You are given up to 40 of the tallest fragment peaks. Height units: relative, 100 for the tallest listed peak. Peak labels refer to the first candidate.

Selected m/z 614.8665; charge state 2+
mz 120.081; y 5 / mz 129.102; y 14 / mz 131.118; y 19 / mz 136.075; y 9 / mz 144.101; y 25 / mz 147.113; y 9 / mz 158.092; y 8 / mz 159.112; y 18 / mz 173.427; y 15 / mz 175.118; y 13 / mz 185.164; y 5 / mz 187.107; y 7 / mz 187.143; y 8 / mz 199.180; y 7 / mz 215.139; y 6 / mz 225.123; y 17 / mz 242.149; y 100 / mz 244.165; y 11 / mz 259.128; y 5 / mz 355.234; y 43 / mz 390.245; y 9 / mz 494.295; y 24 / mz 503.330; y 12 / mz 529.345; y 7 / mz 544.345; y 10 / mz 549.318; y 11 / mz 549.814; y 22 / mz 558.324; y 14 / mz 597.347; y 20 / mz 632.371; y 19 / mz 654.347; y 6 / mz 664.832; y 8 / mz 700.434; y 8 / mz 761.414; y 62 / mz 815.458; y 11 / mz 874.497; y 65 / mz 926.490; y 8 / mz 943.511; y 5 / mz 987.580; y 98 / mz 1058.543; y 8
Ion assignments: 175.118 is y1; 390.245 is y3; 503.330 is y4; 632.371 is y5; 761.414 is y6; 874.497 is y7; 987.580 is y8; 494.295 is y8++; 558.324 is y9++; 242.149 is b2; 355.234 is b3; 158.092 is y1-NH3; 549.318 is y9-H2O++; 549.814 is y9-NH3++; 225.123 is b2-NH3
Match: LQLIEELSKR
Probability: 99%
Other possibilities: none
Modifications: none | Mass error: -0.2 ppm | Bonds covered: 8 of 9 | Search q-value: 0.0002 | Observed mass: 1227.718 Da | Residues whose order the peaks leave open: S8-K9

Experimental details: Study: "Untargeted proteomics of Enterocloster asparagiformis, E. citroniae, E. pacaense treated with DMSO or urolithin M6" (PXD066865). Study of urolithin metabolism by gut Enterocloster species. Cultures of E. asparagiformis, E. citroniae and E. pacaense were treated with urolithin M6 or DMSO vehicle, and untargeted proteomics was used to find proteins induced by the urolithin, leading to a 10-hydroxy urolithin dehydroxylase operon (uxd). Enzyme: trypsin. Instrument | Orbitrap Fusion.